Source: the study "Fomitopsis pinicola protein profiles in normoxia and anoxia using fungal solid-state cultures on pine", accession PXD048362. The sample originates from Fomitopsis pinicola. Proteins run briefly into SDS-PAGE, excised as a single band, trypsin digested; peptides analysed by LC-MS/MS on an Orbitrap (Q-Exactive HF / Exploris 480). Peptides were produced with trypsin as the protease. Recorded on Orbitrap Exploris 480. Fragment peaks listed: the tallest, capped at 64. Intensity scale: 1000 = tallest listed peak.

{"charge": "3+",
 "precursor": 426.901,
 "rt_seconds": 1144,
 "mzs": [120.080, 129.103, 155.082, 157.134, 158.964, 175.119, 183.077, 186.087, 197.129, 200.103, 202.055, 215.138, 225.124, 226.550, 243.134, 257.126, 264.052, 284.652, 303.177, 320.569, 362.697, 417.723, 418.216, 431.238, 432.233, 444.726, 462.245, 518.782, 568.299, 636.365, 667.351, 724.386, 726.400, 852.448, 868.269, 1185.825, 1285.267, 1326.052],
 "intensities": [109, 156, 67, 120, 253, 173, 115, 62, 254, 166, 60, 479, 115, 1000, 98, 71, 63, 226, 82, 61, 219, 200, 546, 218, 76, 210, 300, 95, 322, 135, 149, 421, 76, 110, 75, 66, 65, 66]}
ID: ELLAQGVHQQR
How sure: 0.99
Modified residues: none | Molecular formula: C54H91N19O17 | Calculated monoisotopic mass: 1277.6840 Da | Bonds covered: 8 of 10 | Precursor neutral mass: 1277.681 Da
Explained peaks: 175.119 y1 +R; 303.177 y2 +Q; 431.238 y3 +Q; 568.299 y4 +H; 284.652 y4²⁺; 724.386 y6 +GV; 362.697 y6²⁺; 852.448 y7 +Q; 462.245 y8²⁺ +A; 518.782 y9²⁺ +L; 243.134 b2 +EL; 418.216 y7-NH3²⁺; 225.124 b2-H2O; 215.138 a2; 186.087 internal QG; 200.103 internal AQ; 257.126 internal QQ